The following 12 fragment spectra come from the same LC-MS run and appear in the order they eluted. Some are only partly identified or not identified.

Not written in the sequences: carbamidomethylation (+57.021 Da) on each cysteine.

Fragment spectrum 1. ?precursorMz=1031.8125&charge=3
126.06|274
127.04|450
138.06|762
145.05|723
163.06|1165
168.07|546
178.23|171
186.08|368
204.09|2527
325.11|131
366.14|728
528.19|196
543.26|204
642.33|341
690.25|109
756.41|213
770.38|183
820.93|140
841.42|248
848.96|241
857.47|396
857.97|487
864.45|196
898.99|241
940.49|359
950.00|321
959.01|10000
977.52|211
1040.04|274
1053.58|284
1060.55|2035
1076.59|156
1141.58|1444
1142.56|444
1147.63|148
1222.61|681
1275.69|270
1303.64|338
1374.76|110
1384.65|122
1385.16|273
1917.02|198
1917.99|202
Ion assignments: 138.06 -> HexNAc fragment oxonium, 168.07 -> HexNAc-2H2O oxonium, 186.08 -> HexNAc-H2O oxonium, 204.09 -> HexNAc oxonium, 366.14 -> HexHexNAc oxonium, 528.19 -> Hex2HexNAc oxonium, 543.26 -> b4, 642.33 -> b5, 770.38 -> b6, 841.42 -> b7, 857.47 -> Y0++, 857.97 -> Y0++ isotope, 940.49 -> b8, 959.01 -> Y1++, 1053.58 -> b9, 1060.55 -> Y2++, 1141.58 -> Y3++, 1222.61 -> Y4++, 1303.64 -> Y5++, 1917.02 -> Y1
Peptide call: YLEHVQAVITVN(HexNAc2Hex6)ATR at M+1 (confidence 90%)
Cleavages seen: 6 of 14 | Organism: Mus musculus

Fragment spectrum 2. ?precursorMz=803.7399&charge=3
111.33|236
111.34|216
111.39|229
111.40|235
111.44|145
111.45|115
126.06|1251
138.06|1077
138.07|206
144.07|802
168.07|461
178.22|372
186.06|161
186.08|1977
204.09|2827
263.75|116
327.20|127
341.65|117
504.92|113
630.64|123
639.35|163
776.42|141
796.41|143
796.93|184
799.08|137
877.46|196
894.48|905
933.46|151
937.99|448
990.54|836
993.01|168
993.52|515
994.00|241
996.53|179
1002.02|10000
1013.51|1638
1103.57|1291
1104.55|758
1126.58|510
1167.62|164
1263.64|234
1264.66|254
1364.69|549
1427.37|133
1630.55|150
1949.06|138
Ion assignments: no assignments
Peptide call: none found

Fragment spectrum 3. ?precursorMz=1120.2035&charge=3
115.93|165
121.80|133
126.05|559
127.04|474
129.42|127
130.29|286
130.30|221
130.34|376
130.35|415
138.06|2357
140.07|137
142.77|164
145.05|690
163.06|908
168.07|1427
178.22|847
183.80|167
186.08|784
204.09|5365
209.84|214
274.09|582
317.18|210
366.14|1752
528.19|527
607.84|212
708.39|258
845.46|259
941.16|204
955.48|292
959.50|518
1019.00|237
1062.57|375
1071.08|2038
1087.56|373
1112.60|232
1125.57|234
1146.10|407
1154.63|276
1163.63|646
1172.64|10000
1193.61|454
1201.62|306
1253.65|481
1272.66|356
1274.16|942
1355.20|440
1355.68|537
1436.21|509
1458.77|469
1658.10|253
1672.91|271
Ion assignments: 138.06 -> HexNAc fragment oxonium, 168.07 -> HexNAc-2H2O oxonium, 186.08 -> HexNAc-H2O oxonium, 204.09 -> HexNAc oxonium, 366.14 -> HexHexNAc oxonium, 528.19 -> Hex2HexNAc oxonium, 708.39 -> y6, 845.46 -> y7, 959.50 -> y8, 1071.08 -> Y0++, 1172.64 -> Y1++, 1201.62 -> y10, 1272.66 -> y11, 1274.16 -> Y2++, 1355.20 -> Y3++, 1436.21 -> Y4++, 1458.77 -> y13, 1672.91 -> y15
Peptide call: GILN(HexNAc2Hex5)ATLSVAEINHPVTTYK at M+1 (confidence 90%)
Cleavages seen: 7 of 19 | Organism: Mus musculus

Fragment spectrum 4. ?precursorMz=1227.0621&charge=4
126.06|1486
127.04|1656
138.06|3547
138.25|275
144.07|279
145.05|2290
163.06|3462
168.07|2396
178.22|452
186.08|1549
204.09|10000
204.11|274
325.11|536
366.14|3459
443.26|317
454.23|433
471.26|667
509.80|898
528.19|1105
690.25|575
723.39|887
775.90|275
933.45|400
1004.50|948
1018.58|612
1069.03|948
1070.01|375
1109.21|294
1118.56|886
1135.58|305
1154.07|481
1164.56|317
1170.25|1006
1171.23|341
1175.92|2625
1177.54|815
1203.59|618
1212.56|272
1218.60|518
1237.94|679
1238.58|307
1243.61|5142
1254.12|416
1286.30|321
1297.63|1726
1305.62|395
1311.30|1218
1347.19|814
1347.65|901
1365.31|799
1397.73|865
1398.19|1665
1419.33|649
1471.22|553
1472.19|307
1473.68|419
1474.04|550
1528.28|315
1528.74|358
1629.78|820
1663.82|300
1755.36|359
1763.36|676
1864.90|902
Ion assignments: 138.06 -> HexNAc fragment oxonium, 144.07 -> HexNAc fragment oxonium, 168.07 -> HexNAc-2H2O oxonium, 186.08 -> HexNAc-H2O oxonium, 204.09 -> HexNAc oxonium, 366.14 -> HexHexNAc oxonium, 443.26 -> a5, 454.23 -> b5-NH3, 471.26 -> b5, 509.80 -> y9++, 528.19 -> Hex2HexNAc oxonium, 723.39 -> y6, 775.90 -> y14++, 1004.50 -> y18++, 1018.58 -> y9, 1069.03 -> y19++, 1109.21 -> y31+++, 1118.56 -> y20++, 1154.07 -> y21++, 1175.92 -> Y0+++, 1218.60 -> y22++, 1243.61 -> Y1+++, 1254.12 -> y23++, 1297.63 -> y24++, 1311.30 -> Y2+++, 1365.31 -> Y3+++, 1419.33 -> Y4+++, 1471.22 -> y27++, 1763.36 -> Y0++, 1864.90 -> Y1++
Peptide call: SLGNVN(HexNAc2Hex6)FTVSAEAVESQELCGSEVPVVPEHGRK at M+1 (confidence 90%)
Cleavages seen: 13 of 32 | Organism: Bos taurus

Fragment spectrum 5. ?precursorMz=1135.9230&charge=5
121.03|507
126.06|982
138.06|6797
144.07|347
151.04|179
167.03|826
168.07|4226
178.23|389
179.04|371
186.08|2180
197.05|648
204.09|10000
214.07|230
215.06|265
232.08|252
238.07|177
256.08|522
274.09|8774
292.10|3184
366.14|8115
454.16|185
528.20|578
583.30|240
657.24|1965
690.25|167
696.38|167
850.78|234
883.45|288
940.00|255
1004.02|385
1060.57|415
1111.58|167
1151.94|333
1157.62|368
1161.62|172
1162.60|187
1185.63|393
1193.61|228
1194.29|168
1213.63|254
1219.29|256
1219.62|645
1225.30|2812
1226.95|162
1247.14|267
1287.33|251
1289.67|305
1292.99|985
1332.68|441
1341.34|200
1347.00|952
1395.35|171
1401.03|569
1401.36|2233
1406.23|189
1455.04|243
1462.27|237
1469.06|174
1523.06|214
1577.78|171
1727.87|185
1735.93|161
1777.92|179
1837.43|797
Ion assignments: 138.06 -> HexNAc fragment oxonium, 144.07 -> HexNAc fragment oxonium, 168.07 -> HexNAc-2H2O oxonium, 186.08 -> HexNAc-H2O oxonium, 204.09 -> HexNAc oxonium, 274.09 -> NeuAc-H2O oxonium, 292.10 -> NeuAc oxonium, 366.14 -> HexHexNAc oxonium, 528.20 -> Hex2HexNAc oxonium, 583.30 -> b5, 657.24 -> HexHexNAcNeuAc oxonium, 696.38 -> b6, 850.78 -> b23+++, 883.45 -> b15++, 940.00 -> b16++, 1004.02 -> b17++, 1060.57 -> b18++, 1157.62 -> Y0+++, 1161.62 -> b10, 1225.30 -> Y1+++, 1247.14 -> b22++, 1289.67 -> b11, 1292.99 -> Y2+++, 1347.00 -> Y3+++, 1401.03 -> Y4+++, 1401.36 -> Y4+++ isotope, 1455.04 -> Y5+++, 1462.27 -> b26++, 1735.93 -> Y0++, 1837.43 -> Y1++
Peptide call: GFQHLLHTLNQPNHQLQLTTGNGLFIN(HexNAc4Hex5NeuAc2)ESAK (confidence 90%)
Cleavages seen: 11 of 30 | Organism: Bos taurus

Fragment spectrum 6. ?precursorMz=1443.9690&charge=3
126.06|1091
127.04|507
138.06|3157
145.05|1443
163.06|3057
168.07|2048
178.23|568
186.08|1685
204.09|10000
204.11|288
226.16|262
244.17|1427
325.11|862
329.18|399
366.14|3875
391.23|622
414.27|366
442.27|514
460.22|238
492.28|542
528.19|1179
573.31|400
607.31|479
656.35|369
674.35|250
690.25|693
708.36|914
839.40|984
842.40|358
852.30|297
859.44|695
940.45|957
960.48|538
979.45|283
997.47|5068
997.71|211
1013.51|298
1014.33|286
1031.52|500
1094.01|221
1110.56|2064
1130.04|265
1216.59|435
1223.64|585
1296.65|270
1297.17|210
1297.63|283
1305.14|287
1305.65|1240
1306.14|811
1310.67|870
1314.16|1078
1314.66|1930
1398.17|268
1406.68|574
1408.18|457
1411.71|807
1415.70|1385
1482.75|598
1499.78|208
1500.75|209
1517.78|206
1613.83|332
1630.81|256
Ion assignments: 138.06 -> HexNAc fragment oxonium, 168.07 -> HexNAc-2H2O oxonium, 186.08 -> HexNAc-H2O oxonium, 204.09 -> HexNAc oxonium, 226.16 -> y2-H2O, 244.17 -> y2, 329.18 -> b3, 366.14 -> HexHexNAc oxonium, 391.23 -> y3, 414.27 -> a4, 442.27 -> b4, 460.22 -> int. TNLM, 492.28 -> y4, 528.19 -> Hex2HexNAc oxonium, 573.31 -> b5, 607.31 -> y5, 656.35 -> b6-H2O, 674.35 -> b6, 708.36 -> y6, 839.40 -> y7, 842.40 -> b8-NH3, 859.44 -> b8, 940.45 -> y8, 960.48 -> b9, 979.45 -> y9-H2O, 997.47 -> y9, 1013.51 -> b10-H2O, 1031.52 -> b10, 1110.56 -> y10, 1216.59 -> b12, 1223.64 -> y11, 1310.67 -> y12, 1314.16 -> Y0++, 1314.66 -> Y0++ isotope, 1411.71 -> y13, 1415.70 -> Y1++, 1482.75 -> y14, 1500.75 -> b15-NH3, 1517.78 -> b15, 1613.83 -> b16-NH3
Peptide call: ITNLMTGQTAN(HexNAc2Hex8)ATSLLGTMTDTFPK (confidence 90%)
Cleavages seen: 20 of 24 | Organism: Mus musculus

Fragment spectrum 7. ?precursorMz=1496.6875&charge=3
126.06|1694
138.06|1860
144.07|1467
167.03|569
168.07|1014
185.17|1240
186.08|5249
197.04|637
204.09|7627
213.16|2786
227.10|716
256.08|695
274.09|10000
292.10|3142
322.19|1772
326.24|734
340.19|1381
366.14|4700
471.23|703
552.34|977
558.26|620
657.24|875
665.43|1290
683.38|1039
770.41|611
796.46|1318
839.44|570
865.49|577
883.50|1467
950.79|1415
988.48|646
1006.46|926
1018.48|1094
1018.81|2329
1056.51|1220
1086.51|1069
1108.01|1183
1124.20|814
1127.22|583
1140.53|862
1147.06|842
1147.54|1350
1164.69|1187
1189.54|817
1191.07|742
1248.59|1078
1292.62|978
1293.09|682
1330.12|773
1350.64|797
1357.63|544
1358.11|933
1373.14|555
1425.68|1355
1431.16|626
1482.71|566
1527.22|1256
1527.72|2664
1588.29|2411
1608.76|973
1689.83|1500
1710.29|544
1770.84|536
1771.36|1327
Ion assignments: no assignments
Peptide call: no peptide assigned

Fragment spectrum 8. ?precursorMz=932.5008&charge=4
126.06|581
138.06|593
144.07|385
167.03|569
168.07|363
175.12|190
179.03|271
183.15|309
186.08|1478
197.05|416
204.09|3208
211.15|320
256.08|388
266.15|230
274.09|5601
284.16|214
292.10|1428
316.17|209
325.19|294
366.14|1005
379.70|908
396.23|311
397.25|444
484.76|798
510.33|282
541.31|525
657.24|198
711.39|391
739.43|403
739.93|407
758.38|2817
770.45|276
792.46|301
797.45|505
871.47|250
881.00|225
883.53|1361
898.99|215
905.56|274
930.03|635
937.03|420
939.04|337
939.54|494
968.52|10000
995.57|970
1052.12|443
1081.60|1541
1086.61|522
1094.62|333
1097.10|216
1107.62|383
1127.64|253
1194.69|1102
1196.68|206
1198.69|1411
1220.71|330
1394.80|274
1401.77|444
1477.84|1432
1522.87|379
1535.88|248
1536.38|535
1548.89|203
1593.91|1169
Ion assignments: 138.06 -> HexNAc fragment oxonium, 144.07 -> HexNAc fragment oxonium, 168.07 -> HexNAc-2H2O oxonium, 175.12 -> y1, 183.15 -> int. LP-CO, 186.08 -> HexNAc-H2O oxonium, 204.09 -> HexNAc oxonium, 211.15 -> int. LP, 266.15 -> int. PSV-H2O, 274.09 -> NeuAc-H2O oxonium, 284.16 -> int. PSV, 292.10 -> NeuAc oxonium, 316.17 -> int. PFA, 325.19 -> int. PVQ, 366.14 -> HexHexNAc oxonium, 379.70 -> y7++, 396.23 -> int. APVQ, 397.25 -> int. PSVI, 484.76 -> y9++, 510.33 -> int. PSVIL, 541.31 -> y10++, 657.24 -> HexHexNAcNeuAc oxonium, 739.43 -> y14++, 739.93 -> y14++ isotope, 758.38 -> y7, 770.45 -> b8, 797.45 -> b16++, 871.47 -> y8, 881.00 -> b18-NH3++, 883.53 -> b9, 930.03 -> b19-H2O++, 937.03 -> y18++, 939.04 -> b19++, 939.54 -> b19++ isotope, 968.52 -> y9, 995.57 -> b20++, 1052.12 -> b21++, 1081.60 -> y10, 1094.62 -> y21++, 1127.64 -> b11, 1194.69 -> y11, 1198.69 -> b12, 1394.80 -> b14, 1477.84 -> y14, 1522.87 -> b15, 1535.88 -> Y0++, 1536.38 -> Y0++ isotope, 1548.89 -> y15, 1593.91 -> b16
Peptide call: IKGTTPTALPFAPVQAPSVILPLPGQSVDR plus O-linked sugar of composition HexNAc1Hex1NeuAc1 (+656.228 Da), site not determined (confidence 90%)

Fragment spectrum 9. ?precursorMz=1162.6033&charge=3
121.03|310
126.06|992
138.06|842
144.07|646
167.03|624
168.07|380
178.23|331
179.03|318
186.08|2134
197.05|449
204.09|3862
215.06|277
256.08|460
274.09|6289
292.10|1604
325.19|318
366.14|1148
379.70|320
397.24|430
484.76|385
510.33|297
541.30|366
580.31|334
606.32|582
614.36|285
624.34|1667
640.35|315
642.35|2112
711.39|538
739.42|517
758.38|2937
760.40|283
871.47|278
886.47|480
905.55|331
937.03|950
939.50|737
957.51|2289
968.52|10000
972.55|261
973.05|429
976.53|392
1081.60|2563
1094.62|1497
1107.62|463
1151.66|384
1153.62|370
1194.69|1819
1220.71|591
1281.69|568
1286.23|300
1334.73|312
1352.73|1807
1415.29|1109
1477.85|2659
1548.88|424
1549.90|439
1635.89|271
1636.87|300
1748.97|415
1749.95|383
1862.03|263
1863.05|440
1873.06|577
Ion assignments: 138.06 -> HexNAc fragment oxonium, 144.07 -> HexNAc fragment oxonium, 168.07 -> HexNAc-2H2O oxonium, 186.08 -> HexNAc-H2O oxonium, 204.09 -> HexNAc oxonium, 274.09 -> NeuAc-H2O oxonium, 292.10 -> NeuAc oxonium, 325.19 -> int. PVQ, 366.14 -> HexHexNAc oxonium, 379.70 -> y7++, 397.24 -> int. PSVI, 484.76 -> y9++, 510.33 -> int. PSVIL, 541.30 -> y10++, 580.31 -> int. PVQAPS, 614.36 -> a7, 624.34 -> b7-H2O, 640.35 -> int. PFAPVQ, 642.35 -> b7, 739.42 -> y14++, 758.38 -> y7, 871.47 -> y8, 886.47 -> b9, 937.03 -> y18++, 939.50 -> b10-H2O, 957.51 -> b10, 968.52 -> y9, 972.55 -> y19++, 973.05 -> y19++ isotope, 1081.60 -> y10, 1094.62 -> y21++, 1153.62 -> b12, 1194.69 -> y11, 1281.69 -> b13, 1352.73 -> b14, 1415.29 -> Y0++, 1477.85 -> y14, 1548.88 -> y15, 1635.89 -> b17, 1748.97 -> b18, 1873.06 -> y18
Peptide call: GTTPTALPFAPVQAPSVILPLPGQSVDR, carrying O-linked sugar of composition HexNAc1Hex1NeuAc1 (+656.228 Da) at an undetermined site (confidence 90%)

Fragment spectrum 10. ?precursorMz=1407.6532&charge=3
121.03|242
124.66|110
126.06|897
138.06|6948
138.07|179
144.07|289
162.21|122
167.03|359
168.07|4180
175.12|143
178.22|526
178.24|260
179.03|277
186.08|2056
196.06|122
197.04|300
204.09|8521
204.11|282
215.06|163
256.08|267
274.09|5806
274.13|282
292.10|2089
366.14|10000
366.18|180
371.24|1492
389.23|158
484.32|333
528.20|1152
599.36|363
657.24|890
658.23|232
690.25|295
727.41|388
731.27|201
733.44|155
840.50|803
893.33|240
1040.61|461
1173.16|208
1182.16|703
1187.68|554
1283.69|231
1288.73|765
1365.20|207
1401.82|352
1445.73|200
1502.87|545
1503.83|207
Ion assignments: 138.06 -> HexNAc fragment oxonium, 144.07 -> HexNAc fragment oxonium, 168.07 -> HexNAc-2H2O oxonium, 175.12 -> y1, 186.08 -> HexNAc-H2O oxonium, 204.09 -> HexNAc oxonium, 366.14 -> HexHexNAc oxonium, 371.24 -> y3, 484.32 -> y4, 528.20 -> Hex2HexNAc oxonium, 599.36 -> y5, 727.41 -> y6, 840.50 -> y7, 1040.61 -> y9, 1182.16 -> Y1++, 1187.68 -> y10, 1283.69 -> Y2++, 1288.73 -> y11, 1401.82 -> y12, 1445.73 -> Y4++, 1502.87 -> y13
Peptide call: VTNETLTLTFTVLQDIPVR with an N-glycan of about 2061 Da, composition not settled (confidence 90%)

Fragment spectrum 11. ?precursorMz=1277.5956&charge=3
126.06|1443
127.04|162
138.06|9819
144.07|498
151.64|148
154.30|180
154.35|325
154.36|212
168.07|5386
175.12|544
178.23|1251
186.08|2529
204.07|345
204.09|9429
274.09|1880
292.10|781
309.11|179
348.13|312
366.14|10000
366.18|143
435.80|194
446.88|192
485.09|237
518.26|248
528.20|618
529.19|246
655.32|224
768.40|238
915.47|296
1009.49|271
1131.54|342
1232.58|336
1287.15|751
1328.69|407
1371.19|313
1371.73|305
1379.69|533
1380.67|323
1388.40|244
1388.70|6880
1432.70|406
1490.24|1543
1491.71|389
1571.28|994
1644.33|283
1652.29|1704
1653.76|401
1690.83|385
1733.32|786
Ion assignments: 138.06 -> HexNAc fragment oxonium, 144.07 -> HexNAc fragment oxonium, 168.07 -> HexNAc-2H2O oxonium, 175.12 -> y1, 186.08 -> HexNAc-H2O oxonium, 204.09 -> HexNAc oxonium, 366.14 -> HexHexNAc oxonium, 518.26 -> y4, 528.20 -> Hex2HexNAc oxonium, 655.32 -> y5, 768.40 -> y6, 915.47 -> y7, 1009.49 -> y17++, 1131.54 -> y9, 1232.58 -> y10, 1287.15 -> Y0++, 1388.70 -> Y1++, 1432.70 -> y12, 1490.24 -> Y2++, 1571.28 -> Y3++, 1652.29 -> Y4++, 1733.32 -> Y5++
Peptide call: VTQNLTLIEESLTSEFIHDIDR plus an N-glycan near 1257 Da; its composition is open (confidence 90%)

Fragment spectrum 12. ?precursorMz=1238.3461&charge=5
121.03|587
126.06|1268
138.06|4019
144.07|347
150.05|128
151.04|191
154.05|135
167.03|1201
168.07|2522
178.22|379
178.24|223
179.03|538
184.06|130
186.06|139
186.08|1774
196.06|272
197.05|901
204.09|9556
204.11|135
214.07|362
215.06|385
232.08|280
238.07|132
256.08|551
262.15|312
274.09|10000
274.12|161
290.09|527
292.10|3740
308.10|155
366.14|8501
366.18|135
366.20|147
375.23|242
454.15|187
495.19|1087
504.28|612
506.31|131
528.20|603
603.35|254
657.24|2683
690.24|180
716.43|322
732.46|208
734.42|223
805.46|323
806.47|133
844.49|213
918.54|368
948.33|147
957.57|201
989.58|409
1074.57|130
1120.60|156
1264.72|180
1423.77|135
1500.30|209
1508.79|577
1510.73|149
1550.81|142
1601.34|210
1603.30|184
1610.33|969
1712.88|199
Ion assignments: 138.06 -> HexNAc fragment oxonium, 144.07 -> HexNAc fragment oxonium, 168.07 -> HexNAc-2H2O oxonium, 186.08 -> HexNAc-H2O oxonium, 204.09 -> HexNAc oxonium, 262.15 -> y2, 274.09 -> NeuAc-H2O oxonium, 292.10 -> NeuAc oxonium, 366.14 -> HexHexNAc oxonium, 375.23 -> y3, 504.28 -> y4, 506.31 -> b5, 528.20 -> Hex2HexNAc oxonium, 603.35 -> y5, 657.24 -> HexHexNAcNeuAc oxonium, 716.43 -> y6, 734.42 -> b7, 805.46 -> b8, 844.49 -> y7, 918.54 -> b9, 957.57 -> y8, 989.58 -> b10, 1508.79 -> Y0++, 1610.33 -> Y1++
Peptide call: VVHAVEVALATFNAESNGSYLQLVEISR carrying about 3171 Da of N-glycan of unsettled composition (confidence 90%)

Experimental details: Sample: Mus musculus. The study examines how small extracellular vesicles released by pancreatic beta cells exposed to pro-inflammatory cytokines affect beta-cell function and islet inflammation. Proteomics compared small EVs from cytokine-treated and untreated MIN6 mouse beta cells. Proteolysis: trypsin. The instrument was Orbitrap Fusion Lumos, and the fragmentation method was HCD.